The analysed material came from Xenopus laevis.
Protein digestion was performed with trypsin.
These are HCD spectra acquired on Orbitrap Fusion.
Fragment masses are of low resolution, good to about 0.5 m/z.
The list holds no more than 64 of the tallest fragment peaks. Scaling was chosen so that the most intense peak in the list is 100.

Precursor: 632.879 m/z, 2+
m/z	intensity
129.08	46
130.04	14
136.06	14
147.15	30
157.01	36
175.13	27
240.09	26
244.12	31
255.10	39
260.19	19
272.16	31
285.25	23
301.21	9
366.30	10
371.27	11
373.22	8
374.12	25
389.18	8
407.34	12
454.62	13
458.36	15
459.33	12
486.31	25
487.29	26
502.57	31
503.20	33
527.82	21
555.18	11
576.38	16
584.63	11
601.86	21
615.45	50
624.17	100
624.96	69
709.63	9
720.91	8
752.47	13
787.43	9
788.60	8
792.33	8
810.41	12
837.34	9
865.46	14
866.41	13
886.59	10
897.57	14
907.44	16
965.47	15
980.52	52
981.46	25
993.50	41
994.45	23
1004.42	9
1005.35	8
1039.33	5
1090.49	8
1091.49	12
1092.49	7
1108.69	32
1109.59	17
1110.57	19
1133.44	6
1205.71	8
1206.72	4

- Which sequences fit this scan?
  RQPVLSALQPR
Certainty: 99%
Lower-ranked matches: none found

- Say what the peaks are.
  129.08 (a1); 157.01 (y1-18); 175.13 (y1); 272.16 (y2); 285.25 (b2); 576.38 (b5-18); 624.17 (precursor-18^2); 752.47 (b7); 865.46 (b8); 980.52 (y9); 981.46 (y9 M+1); 993.50 (b9); 994.45 (b9 M+1); 1108.69 (y10); 1109.59 (y10 M+1)